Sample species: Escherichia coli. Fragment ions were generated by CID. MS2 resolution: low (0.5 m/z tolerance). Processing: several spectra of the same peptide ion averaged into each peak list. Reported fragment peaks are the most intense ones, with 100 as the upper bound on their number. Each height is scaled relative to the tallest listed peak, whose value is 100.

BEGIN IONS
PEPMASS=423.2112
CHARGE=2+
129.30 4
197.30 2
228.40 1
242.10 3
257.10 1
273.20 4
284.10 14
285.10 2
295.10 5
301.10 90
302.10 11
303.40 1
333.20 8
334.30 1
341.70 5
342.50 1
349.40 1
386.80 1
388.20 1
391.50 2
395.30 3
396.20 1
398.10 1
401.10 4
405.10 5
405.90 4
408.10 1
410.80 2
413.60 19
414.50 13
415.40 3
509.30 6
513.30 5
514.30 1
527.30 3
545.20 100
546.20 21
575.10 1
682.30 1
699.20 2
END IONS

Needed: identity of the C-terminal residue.
Lysine, symbol K.

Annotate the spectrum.
b2-17 at 284.10, b2 at 301.10, y3 at 333.20, y6^2 at 341.70, b4 at 513.30, b4 13C at 514.30, y5-18 at 527.30, y5 at 545.20, y5 13C at 546.20, b6 at 699.20

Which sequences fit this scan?
YHPDVSK
Confidence: 0.98

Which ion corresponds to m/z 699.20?
The peak at m/z 699.20 belongs to b6, i.e. the first 6 residues (YHPDVS), charge 1+.

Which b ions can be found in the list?
b2, b4 and b6.

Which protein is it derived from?
Curved DNA-binding protein (cbpA, P36659), residues 32 to 38.

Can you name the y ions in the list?
y3, y5 and y6.